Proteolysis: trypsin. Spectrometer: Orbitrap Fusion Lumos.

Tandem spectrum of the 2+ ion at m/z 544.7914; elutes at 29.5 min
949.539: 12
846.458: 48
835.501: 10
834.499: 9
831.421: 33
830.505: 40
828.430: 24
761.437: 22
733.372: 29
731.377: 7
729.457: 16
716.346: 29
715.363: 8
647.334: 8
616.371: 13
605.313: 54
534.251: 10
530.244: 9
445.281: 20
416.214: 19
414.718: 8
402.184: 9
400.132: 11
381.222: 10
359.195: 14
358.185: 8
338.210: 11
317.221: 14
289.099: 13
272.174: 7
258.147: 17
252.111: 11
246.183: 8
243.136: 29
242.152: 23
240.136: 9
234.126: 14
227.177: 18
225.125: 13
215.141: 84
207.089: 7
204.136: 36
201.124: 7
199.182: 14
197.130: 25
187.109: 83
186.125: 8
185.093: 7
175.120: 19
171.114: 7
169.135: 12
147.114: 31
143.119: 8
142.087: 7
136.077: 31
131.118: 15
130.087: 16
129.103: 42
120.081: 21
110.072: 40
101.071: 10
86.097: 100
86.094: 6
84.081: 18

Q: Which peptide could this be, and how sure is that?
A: EILQC[Carbamidomethyl]GAIGK
Assignment confidence: 0.99
Next best: none found

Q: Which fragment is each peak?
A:
147.114 → y1
204.136 → y2
317.221 → y3
445.281 → y5
605.313 → y6
733.372 → y7
846.458 → y8
243.136 → b2
129.103 → y1-H2O
130.087 → y1-NH3
186.125 → y2-H2O
187.109 → y2-NH3
716.346 → y7-NH3
225.125 → b2-H2O
338.210 → b3-H2O
215.141 → a2
143.119 → IG-CO internal
171.114 → IG internal
199.182 → IL-CO internal
227.177 → IL internal
242.152 → LQ internal
289.099 → QC[Carbamidomethyl] internal
402.184 → LQC[Carbamidomethyl] internal
84.081 → imm K-NH3
86.097 → imm L/I
101.071 → imm Q

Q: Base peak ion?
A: You are looking at imm L/I at m/z 86.097, which corresponds to the immonium ion of leucine or isoleucine.

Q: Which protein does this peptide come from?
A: Gfo/Idh/MocA family oxidoreductase (CTM58_11955, A0A2M8TR63), residues 137 to 146; it is shared, with other genes numbering 6.

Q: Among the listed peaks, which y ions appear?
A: y1, y2, y3, y5, y6, y7 and y8.